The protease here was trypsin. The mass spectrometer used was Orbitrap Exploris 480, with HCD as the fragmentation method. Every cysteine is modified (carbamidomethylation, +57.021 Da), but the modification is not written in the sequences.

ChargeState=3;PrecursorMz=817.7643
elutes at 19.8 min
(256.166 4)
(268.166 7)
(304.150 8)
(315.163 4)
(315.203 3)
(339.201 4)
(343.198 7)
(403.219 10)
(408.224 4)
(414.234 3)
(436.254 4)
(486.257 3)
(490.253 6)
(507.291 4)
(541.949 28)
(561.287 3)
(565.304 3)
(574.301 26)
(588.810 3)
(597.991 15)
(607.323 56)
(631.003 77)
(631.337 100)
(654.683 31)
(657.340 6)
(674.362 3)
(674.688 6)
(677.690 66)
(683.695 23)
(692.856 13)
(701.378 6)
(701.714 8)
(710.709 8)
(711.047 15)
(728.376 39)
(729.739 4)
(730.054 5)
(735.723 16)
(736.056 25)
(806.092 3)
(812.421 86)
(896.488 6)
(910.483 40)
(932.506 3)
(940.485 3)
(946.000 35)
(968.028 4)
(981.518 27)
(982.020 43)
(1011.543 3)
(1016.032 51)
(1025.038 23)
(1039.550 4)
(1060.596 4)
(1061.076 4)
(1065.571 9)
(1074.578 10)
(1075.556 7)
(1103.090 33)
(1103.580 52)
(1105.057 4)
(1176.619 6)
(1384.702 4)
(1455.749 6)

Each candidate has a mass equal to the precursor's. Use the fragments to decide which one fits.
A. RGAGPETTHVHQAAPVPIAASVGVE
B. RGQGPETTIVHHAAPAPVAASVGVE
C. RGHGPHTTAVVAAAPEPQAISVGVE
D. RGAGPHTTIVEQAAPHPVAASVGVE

Option: B; peptide: RGQGPETTIVHHAAPAPVAASVGVE.

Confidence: 99%
Marked peaks:
internal-VGV 256.166
internal-APV 268.166
y3 304.150
internal-APVA 339.201
internal-SVGV 343.198
y4 403.219
internal-PAPVA 436.254
y5 490.253
internal-PAPVAA 507.291
y6 561.287
b11^2 588.810
b12^2 657.340
b13^2 692.856
b14^2 728.376
b16^2 812.421
b18^2 910.483
b9 940.485
b19^2 946.000
b20^2 981.518
b20^2 iso1 982.020
b21-H2O^2 1016.032
b21^2 1025.038
b10 1039.550
b22-H2O^2 1065.571
b22^2 1074.578
b23^2 1103.090
b11 1176.619
b13 1384.702
b14 1455.749